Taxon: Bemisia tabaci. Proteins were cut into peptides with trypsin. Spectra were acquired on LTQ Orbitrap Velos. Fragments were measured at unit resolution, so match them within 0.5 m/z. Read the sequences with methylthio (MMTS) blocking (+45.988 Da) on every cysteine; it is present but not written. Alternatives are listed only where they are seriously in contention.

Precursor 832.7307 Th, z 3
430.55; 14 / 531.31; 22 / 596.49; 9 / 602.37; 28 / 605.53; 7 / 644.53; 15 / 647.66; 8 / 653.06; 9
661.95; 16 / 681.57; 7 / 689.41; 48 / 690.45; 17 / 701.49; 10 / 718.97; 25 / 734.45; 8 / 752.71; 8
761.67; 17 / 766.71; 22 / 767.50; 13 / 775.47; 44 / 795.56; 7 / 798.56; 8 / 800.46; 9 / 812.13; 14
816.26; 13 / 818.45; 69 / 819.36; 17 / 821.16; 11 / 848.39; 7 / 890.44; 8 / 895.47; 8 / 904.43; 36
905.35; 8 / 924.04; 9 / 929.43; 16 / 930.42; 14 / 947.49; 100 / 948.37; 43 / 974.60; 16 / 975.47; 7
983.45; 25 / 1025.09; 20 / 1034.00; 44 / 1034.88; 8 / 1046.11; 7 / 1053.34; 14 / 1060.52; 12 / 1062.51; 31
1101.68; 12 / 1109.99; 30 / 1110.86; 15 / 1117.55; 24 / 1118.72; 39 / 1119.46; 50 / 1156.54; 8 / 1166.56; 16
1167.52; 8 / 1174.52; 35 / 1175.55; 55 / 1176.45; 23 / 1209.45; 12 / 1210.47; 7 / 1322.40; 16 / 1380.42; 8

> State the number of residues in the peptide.
The peptide has 22 residues.

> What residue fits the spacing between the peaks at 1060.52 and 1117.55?
The gap comes to 57.03. The residue that fits is glycine (G), residue mass 57.02.

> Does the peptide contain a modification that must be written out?
None.

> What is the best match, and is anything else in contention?
#1 SKENQFCYYLGGLEESATGILK | 99%

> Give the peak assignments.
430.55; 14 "?" / 531.31; 22 "y5" / 596.49; 9 "?" / 602.37; 28 "y6" / 605.53; 7 "?" / 644.53; 15 "y13^2+" / 647.66; 8 "?" / 653.06; 9 "?"
661.95; 16 "b10^2+" / 681.57; 7 "?" / 689.41; 48 "y7" / 690.45; 17 "?" / 701.49; 10 "?" / 718.97; 25 "b12^2+" / 734.45; 8 "b6" / 752.71; 8 "?"
761.67; 17 "?" / 766.71; 22 "?" / 767.50; 13 "?" / 775.47; 44 "b13^2+" / 795.56; 7 "?" / 798.56; 8 "y15-18^2+" / 800.46; 9 "y8-18" / 812.13; 14 "?"
816.26; 13 "?" / 818.45; 69 "y8" / 819.36; 17 "y8 isotope" / 821.16; 11 "?" / 848.39; 7 "?" / 890.44; 8 "?" / 895.47; 8 "b15-18^2+" / 904.43; 36 "b15^2+"
905.35; 8 "?" / 924.04; 9 "?" / 929.43; 16 "y9-18" / 930.42; 14 "?" / 947.49; 100 "y9" / 948.37; 43 "y9 isotope" / 974.60; 16 "b17-18^2+" / 975.47; 7 "?"
983.45; 25 "b17^2+" / 1025.09; 20 "b18-18^2+" / 1034.00; 44 "b18^2+" / 1034.88; 8 "?" / 1046.11; 7 "?" / 1053.34; 14 "?" / 1060.52; 12 "y10" / 1062.51; 31 "b19^2+"
1101.68; 12 "?" / 1109.99; 30 "b20-18^2+" / 1110.86; 15 "?" / 1117.55; 24 "y11" / 1118.72; 39 "?" / 1119.46; 50 "b20^2+" / 1156.54; 8 "?" / 1166.56; 16 "b21-18^2+"
1167.52; 8 "?" / 1174.52; 35 "y12" / 1175.55; 55 "b21^2+" / 1176.45; 23 "?" / 1209.45; 12 "b9" / 1210.47; 7 "b9 isotope" / 1322.40; 16 "b10" / 1380.42; 8 "?"

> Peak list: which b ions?
b6, b9, b10, b12, b13, b15, b17, b18, b19, b20 and b21.

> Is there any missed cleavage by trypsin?
The enzyme failed to cut after K2, giving a count of 1.

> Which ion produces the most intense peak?
The peak at m/z 947.49 is the ion y9, which here means the last 9 residues (EESATGILK), charge 1+.